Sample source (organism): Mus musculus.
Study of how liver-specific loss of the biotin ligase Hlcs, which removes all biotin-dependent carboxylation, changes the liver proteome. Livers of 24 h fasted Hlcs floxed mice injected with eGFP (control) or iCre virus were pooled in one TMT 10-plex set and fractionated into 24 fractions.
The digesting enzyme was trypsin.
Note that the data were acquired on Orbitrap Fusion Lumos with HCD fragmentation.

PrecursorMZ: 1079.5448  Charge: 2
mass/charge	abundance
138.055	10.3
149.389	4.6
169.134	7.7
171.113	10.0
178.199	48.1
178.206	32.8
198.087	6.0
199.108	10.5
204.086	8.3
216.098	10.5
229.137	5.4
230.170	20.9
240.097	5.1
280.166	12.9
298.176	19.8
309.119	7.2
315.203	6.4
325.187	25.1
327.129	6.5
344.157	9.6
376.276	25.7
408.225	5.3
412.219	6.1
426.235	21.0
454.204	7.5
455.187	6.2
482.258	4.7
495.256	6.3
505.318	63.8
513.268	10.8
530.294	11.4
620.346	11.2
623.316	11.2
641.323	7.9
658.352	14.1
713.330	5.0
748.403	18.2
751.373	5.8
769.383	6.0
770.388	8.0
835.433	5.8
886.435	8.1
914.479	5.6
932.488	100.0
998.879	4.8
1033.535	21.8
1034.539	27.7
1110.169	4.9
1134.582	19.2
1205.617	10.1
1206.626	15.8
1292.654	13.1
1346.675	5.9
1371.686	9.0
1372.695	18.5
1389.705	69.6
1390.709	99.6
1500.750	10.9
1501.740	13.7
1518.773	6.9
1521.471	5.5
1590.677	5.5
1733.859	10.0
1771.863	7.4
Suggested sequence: TPVQSQQPSATTPSGADEK[+229.1629]
Reliability: firm, 99%
Runners-up: none close
Mods: a TMT 6/10/11-plex tag on K19
Chemical formula: C87[13C]4H149N24[15N]O35
Calculated monoisotopic mass: 2157.0752 Da
Intensity explained: 70%
Bond coverage: 16 of 18
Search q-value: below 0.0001
Protein match: 26S proteasome non-ATPase regulatory subunit 2 (Psmd2, Q8VDM4)
Neutral mass: 2157.075 Da
Identified fragments: {"a2": 171.113, "int QS-18": 198.087, "b2": 199.108, "int QS": 216.098, "whole tag": 230.170, "b3-18": 280.166, "b3": 298.176, "int PVQ": 325.187, "int QSQ": 344.157, "y1": 376.276, "b4-18": 408.225, "int PVQS": 412.219, "b4": 426.235, "b5-18": 495.256, "y2": 505.318, "b5": 513.268, "y3": 620.346, "b6-18": 623.316, "b6": 641.323, "y5": 748.403, "b7-18": 751.373, "b7": 769.383, "y6": 835.433, "y7-18": 914.479, "y7": 932.488, "y8": 1033.535, "y8 13C": 1034.539, "y9": 1134.582, "y10": 1205.617, "y11": 1292.654, "y12-18": 1371.686, "y12": 1389.705, "y12 13C": 1390.709, "y13-17": 1500.750}